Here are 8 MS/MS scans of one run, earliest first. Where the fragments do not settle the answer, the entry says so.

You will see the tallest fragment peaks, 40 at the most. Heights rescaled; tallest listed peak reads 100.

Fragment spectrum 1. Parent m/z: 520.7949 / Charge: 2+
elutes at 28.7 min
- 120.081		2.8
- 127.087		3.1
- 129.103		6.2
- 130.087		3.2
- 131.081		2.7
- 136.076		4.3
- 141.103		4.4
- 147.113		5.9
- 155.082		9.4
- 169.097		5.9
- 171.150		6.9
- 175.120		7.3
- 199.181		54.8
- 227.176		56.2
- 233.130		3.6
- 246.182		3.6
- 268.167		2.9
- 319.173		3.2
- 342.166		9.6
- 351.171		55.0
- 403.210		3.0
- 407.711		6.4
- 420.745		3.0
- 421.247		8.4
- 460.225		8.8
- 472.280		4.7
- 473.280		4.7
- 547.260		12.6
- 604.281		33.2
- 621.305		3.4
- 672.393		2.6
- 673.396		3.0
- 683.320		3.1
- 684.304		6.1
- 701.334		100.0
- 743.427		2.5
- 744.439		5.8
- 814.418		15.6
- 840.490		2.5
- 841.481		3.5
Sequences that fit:
1) LILPGSGGGGGR [very strong]
Formula: C44H77N15O14
Explained intensity: 80%
Protein match: Rubisco accumulation factor 1 C-terminal domain-containing protein (LOC123119513, A0A3B5YW66)
Identified fragments:
  701.334 y9
  227.176 b2
  351.171 y9++
  199.181 a2
  604.281 y8
  814.418 y10
  547.260 y7
  342.166 y9-H2O++
  155.082 int PG
  460.225 y6
  175.120 y1
  407.711 y10++
  684.304 y9-NH3
  683.320 y9-H2O
  127.087 int PG-CO
  403.210 y5
  268.167 int LPG

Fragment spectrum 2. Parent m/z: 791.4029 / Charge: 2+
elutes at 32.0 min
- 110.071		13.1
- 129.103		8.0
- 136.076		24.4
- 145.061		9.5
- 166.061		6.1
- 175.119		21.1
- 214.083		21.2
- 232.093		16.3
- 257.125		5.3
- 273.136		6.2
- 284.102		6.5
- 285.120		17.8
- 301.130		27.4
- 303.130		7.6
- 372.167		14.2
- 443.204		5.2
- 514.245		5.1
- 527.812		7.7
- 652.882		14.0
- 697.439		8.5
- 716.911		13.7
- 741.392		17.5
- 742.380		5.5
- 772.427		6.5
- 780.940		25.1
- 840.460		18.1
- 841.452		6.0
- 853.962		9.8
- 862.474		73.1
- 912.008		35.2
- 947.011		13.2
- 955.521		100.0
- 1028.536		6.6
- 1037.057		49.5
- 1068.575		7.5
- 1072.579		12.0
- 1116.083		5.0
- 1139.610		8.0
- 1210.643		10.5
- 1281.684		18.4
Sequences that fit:
1) YHAAAIDVPGPEVSR [very strong]
Formula: C70H108N20O22
Explained intensity: 29%
Identified fragments:
  301.130 b2
  136.076 imm. Y
  175.119 y1
  1281.684 y13
  840.460 y8
  741.392 y7
  372.167 b3
  110.071 imm. H
  1210.643 y12
  1139.610 y11
  1068.575 y10
  273.136 a2
  443.204 b4
  514.245 b5

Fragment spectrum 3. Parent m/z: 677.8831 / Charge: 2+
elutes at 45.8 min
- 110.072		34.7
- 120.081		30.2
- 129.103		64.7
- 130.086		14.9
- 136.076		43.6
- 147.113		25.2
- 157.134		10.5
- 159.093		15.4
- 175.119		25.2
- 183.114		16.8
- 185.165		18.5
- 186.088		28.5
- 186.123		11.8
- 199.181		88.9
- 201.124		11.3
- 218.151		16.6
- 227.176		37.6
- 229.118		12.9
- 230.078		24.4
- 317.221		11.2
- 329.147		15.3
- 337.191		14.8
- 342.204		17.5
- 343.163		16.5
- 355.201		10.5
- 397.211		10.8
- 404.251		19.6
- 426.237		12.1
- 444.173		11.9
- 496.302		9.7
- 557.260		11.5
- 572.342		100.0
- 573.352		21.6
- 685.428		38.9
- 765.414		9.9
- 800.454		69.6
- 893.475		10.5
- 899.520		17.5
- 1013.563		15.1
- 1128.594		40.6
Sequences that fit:
1) ILDNVDLPASVAK [very strong]
Formula: C60H103N15O20
Explained intensity: 70%
Identified fragments:
  572.342 y6
  199.181 a2
  800.454 y8
  129.103 y1-H2O
  1128.594 y11
  685.428 y7
  227.176 b2
  147.113 y1
  230.078 int DN
  404.251 y4
  899.520 y9
  342.204 b3
  218.151 y2
  343.163 int LDN
  329.147 int DNV
  1013.563 y10
  130.086 y1-NH3
  229.118 int LD
  426.237 int PASVA
  444.173 int DNVD
  201.124 y2-NH3
  317.221 y3
  397.211 int DLPA
  355.201 int PASV
  765.414 b7-H2O

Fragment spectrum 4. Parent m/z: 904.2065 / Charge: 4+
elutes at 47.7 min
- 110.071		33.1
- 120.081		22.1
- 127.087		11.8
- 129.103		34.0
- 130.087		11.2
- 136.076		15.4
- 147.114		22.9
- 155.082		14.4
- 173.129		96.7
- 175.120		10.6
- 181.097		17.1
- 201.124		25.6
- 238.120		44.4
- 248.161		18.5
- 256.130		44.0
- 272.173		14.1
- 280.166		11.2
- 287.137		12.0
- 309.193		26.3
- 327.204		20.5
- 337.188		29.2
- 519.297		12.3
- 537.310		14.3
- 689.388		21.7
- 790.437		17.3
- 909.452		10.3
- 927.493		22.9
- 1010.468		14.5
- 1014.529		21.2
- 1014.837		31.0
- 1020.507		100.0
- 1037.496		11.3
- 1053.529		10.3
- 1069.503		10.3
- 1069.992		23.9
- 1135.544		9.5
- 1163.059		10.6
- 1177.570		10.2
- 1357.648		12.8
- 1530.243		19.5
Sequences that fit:
1) TVGPTVPSAYLDNRLPDDASYGFHLHTPTTAATK [strong]
Formula: C161H245N43O52
Explained intensity: 70%
Identified fragments:
  1020.507 y28+++
  173.129 a2
  238.120 int GPT-H2O
  256.130 int GPT
  129.103 y1-H2O
  110.071 imm. H
  337.188 b4-H2O
  201.124 b2
  147.114 y1
  927.493 y9
  120.081 imm. F
  689.388 y7
  1530.243 y28++
  248.161 y2
  790.437 y8
  136.076 imm. Y
  155.082 int GP
  537.310 b6-H2O
  127.087 int GP-CO
  130.087 y1-NH3
  1053.529 y29+++
  909.452 y17++

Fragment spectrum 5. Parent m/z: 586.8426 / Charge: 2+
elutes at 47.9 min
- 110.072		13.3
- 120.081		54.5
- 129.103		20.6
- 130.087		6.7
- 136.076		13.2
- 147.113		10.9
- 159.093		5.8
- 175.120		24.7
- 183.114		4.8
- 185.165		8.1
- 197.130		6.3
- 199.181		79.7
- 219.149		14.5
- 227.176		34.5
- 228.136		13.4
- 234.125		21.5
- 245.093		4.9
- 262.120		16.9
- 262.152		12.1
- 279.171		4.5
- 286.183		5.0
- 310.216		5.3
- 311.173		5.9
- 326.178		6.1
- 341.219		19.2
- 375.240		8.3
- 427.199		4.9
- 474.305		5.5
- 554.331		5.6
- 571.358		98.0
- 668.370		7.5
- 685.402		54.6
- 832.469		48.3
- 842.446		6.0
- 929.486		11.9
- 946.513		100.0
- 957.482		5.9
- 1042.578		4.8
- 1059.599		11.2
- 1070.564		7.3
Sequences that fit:
1) LLNFNPVISR [very strong]
Formula: C54H89N15O14
Explained intensity: 83%
Identified fragments:
  946.513 y8
  571.358 y5
  199.181 a2
  685.402 y6
  120.081 imm. F
  832.469 y7
  227.176 b2
  175.120 y1
  234.125 int NF-CO
  341.219 b3
  262.120 int NF
  228.136 int LN
  262.152 y2
  929.486 y8-NH3
  1059.599 y9
  375.240 y3
  668.370 y6-NH3
  197.130 int PV
  311.173 int NPV
  554.331 y5-NH3
  474.305 y4
  310.216 int PVI
  286.183 y5++
  1042.578 y9-NH3

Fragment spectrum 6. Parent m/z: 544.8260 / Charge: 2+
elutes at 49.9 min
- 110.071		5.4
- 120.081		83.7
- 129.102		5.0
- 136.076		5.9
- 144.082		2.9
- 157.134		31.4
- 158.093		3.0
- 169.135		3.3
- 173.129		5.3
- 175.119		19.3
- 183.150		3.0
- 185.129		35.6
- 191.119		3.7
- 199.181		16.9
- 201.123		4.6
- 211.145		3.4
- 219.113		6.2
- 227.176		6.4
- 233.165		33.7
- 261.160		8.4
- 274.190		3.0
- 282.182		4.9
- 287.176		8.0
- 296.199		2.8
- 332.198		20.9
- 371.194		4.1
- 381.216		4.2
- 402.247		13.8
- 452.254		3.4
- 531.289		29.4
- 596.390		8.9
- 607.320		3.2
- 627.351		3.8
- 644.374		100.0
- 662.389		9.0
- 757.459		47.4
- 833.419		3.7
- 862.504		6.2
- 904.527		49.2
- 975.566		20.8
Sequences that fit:
1) LAFILEQVR [moderate]
2) IAFILEQVR [very weak]
Leucine and isoleucine cannot be told apart here.
Identified fragments, assuming the first:
  644.374 y5
  120.081 imm. F
  904.527 y7
  757.459 y6
  185.129 b2
  233.165 int FI-CO
  157.134 a2
  531.289 y4
  332.198 b3
  975.566 y8
  175.119 y1
  199.181 int IL-CO
  402.247 y3
  261.160 int FI
  227.176 int IL
  219.113 int AF
  371.194 int LEQ
  627.351 y5-NH3
  191.119 int AF-CO
  274.190 y2
  158.093 y1-NH3

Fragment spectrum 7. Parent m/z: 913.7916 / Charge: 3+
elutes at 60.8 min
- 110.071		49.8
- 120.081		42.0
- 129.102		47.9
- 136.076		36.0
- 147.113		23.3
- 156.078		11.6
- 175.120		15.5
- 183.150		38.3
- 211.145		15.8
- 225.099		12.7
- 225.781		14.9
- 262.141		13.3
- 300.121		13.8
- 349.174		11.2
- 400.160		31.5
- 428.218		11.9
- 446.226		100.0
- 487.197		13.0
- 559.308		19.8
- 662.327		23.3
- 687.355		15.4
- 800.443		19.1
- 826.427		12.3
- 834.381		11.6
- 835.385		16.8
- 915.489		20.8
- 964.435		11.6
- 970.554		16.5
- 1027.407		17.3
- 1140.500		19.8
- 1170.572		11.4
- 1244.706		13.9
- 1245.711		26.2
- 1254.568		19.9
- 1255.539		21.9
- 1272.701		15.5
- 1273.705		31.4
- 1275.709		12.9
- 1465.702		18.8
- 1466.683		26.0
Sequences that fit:
1) FDHSYFTELLSGDKEGLLQLPSDK [very strong]
Formula: C124H187N29O41
Explained intensity: 64%
Protein match: L-ascorbate peroxidase (LOC123097814, A0A3B6JL78)
Identified fragments:
  446.226 y4
  110.071 imm. H
  129.102 y1-H2O
  120.081 imm. F
  183.150 int LP-CO
  136.076 imm. Y
  400.160 b3
  147.113 y1
  1140.500 b9
  559.308 y5
  800.443 y7
  1027.407 b8
  970.554 y9
  211.145 int LP
  687.355 y6
  300.121 int PSD
  262.141 y2
  487.197 b4
  225.099 int HS
  826.427 y22+++
  428.218 y4-H2O
  349.174 y3

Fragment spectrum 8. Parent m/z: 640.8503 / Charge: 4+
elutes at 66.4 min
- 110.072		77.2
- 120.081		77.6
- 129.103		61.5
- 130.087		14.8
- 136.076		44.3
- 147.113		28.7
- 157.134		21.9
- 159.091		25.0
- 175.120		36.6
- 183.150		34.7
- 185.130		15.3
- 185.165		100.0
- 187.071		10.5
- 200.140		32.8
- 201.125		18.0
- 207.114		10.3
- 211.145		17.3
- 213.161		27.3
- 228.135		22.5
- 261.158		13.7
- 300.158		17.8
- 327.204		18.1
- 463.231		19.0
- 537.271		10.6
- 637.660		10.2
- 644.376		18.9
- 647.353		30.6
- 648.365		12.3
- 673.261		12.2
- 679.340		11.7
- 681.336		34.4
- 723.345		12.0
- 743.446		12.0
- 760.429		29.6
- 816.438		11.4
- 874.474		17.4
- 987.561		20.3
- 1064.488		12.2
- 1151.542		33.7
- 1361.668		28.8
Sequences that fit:
1) VINIPLHDIAIPLSGFHWEFNK [strong]
Formula: C123H182N30O30
Explained intensity: 77%
Identified fragments:
  185.165 a2
  120.081 imm. F
  110.072 imm. H
  129.103 y1-H2O
  183.150 int IP-CO
  681.336 y11++
  1151.542 y9
  200.140 int IN-CO
  647.353 int PLHDIA
  1361.668 y11
  147.113 y1
  213.161 b2
  159.091 imm. W
  228.135 int IN
  157.134 int IA-CO
  463.231 int PLHD
  327.204 b3
  201.125 int LS
  300.158 int DIA
  211.145 int IP
  185.130 int IA
  130.087 y1-NH3
  261.158 y2
  1064.488 y8
  723.345 y5
  537.271 y4
  637.660 y16+++

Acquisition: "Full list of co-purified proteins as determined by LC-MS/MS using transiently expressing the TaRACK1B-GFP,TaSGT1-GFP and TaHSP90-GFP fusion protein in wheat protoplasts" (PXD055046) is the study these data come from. Sampled organism(s): Triticum aestivum. Recorded for this sample: material: protoplasts; genotype: transient expression of TaSGT1-GFP; treatment: bait TaSGT1-GFP; time: 16 h after transfection; extract: immunoprecipitation eluate. Digest: trypsin. The spectra were recorded with HCD fragmentation.